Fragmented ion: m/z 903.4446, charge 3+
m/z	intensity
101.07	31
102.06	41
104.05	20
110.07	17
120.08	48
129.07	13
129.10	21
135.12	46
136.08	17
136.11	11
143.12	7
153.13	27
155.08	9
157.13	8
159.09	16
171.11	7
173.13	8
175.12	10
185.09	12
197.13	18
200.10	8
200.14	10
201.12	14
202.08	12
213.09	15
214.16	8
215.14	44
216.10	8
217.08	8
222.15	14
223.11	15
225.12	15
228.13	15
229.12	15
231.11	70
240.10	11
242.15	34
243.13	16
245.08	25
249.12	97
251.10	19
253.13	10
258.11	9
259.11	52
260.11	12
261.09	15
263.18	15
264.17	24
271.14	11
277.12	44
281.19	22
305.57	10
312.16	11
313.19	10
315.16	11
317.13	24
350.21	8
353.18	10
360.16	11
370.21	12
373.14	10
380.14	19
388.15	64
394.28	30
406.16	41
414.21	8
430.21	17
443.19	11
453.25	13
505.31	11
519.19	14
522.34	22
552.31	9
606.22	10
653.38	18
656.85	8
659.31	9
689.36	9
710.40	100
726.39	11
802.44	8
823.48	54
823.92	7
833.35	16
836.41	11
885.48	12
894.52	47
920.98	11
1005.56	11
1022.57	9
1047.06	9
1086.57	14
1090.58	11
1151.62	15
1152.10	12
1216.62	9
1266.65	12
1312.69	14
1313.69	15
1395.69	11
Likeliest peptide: EFEMSNLQSK[Label:13C(6)]IEDEQALGMQLQK[Label:13C(6)]
Confidence: very high
Mods: a heavy SILAC label on K10 and a heavy SILAC label on K23
Theoretical neutral mass: 2707.3236 Da
Cleavages seen: 15 of 22
Neutral mass: 2707.312 Da
Order not fixed by the main ion series: E1-F2, S5-I11
Fragment ions: y1 +K[Label:13C(6)] (153.13), y2 +Q (281.19), y3 +L (394.28), y4 +Q (522.34), y5 +M (653.38), y6 +G (710.40), y7 +L (823.48), y8 +A (894.52), y9 +Q (1022.57), y10 +E (1151.62), y11 +D (1266.65), y12 +E (1395.69), y19++ (1086.57), y20++ +M (1152.10), y21++ +E (1216.62), b2 +EF (277.12), b3 +E (406.16), y1-H2O (135.12), y1-NH3 (136.11), y2-H2O (263.18), y2-NH3 (264.17), y4-NH3 (505.31), y9-NH3 (1005.56), y16-NH3++ (920.98), b2-H2O (259.11), b3-H2O (388.15), b4-H2O (519.19), b5-H2O (606.22), b7-H2O (833.35), a1 (102.06), a2 (249.12), int LG-CO (143.12), int LG (171.11), int QA (200.10), int NL-CO (200.14), int SN (202.08), int LQ-CO (214.16), int IE-CO (215.14), int QS (216.10), int ED-CO (217.08), int SK[Label:13C(6)] (222.15), int IE-H2O (225.12), int NL (228.13), int EQ-H2O (240.10), int LQ (242.15), int IE (243.13), int ED (245.08), int EQ (258.11), int MQ (260.11), int EM (261.09), int QAL (313.19), int SNL (315.16), int GMQ (317.13), int QSK[Label:13C(6)] (350.21), int QLQ (370.21), int DEQ (373.14), int LGMQ (430.21), imm Q (101.07), imm M (104.05), imm F (120.08)

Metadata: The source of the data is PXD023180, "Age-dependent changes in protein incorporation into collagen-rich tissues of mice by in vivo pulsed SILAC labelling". The origin of the sample is Mus musculus. Male mice were fed a heavy-lysine SILAC diet for 3-week pulses at different ages (weaning to 7 weeks, with or without a 3-week light chase; 12–15 weeks; 42–45 weeks). The study measured new protein incorporation into cartilage, bone, skin and plasma to follow proteome turnover during skeletal growth and ageing. Experimental condition: treatment: pulsed SILAC heavy lysine diet. Proteolytic enzyme: trypsin. Fragmentation | HCD.